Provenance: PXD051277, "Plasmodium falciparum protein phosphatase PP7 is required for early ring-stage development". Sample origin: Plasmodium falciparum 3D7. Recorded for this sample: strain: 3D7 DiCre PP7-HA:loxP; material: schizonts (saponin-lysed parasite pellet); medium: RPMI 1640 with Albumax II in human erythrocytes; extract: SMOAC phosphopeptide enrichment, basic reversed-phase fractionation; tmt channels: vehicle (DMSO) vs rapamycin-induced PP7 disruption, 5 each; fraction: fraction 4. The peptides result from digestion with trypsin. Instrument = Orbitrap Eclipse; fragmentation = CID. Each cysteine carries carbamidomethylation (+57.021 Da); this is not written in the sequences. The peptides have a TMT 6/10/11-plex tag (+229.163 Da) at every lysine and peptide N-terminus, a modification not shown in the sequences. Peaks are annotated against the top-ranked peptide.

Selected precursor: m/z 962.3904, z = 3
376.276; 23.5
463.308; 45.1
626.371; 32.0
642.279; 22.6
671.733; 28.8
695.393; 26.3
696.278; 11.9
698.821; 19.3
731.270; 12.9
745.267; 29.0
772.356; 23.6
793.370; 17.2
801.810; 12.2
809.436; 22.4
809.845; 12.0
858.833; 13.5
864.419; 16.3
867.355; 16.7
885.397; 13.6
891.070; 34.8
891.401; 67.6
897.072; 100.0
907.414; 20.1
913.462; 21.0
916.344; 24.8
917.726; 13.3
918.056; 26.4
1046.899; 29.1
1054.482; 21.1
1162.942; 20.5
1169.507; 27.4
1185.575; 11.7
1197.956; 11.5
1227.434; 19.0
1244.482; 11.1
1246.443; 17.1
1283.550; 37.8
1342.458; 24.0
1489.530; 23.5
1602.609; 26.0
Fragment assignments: y1 376.276 | y2 463.308 | y3 626.371 | y8^2+ 642.279 | b8^2+ 671.733 | y4-98 695.393 | b9-98^2+ 696.278 | y9^2+ 698.821 | b9^2+ 745.267 | y10^2+ 772.356 | y4 793.370 | b10^2+ 801.810 | y5-98 809.436 | b11-98^2+ 809.845 | b11^2+ 858.833 | b5-98 867.355 | y5 907.414 | b12^2+ 916.344 | b14^2+ 1046.899 | y6 1054.482 | b16-98^2+ 1162.942 | y7 1169.507 | y8-98 1185.575 | b7 1227.434 | b8-98 1244.482 | b17-18^2+ 1246.443 | y8 1283.550 | b8 1342.458 | b9 1489.530 | b10 1602.609
Top hit: HTYS[Phospho]S[Phospho]DFDFINDFNS[Phospho]YSK (prob. 30%) / HT[Phospho]YSS[Phospho]DFDFINDFNS[Phospho]YSK (prob. 20%) / HT[Phospho]YS[Phospho]SDFDFINDFNS[Phospho]YSK (prob. 15%) / HTY[Phospho]SS[Phospho]DFDFINDFNS[Phospho]YSK (prob. 10%)
Neutral mass: 2884.149 Da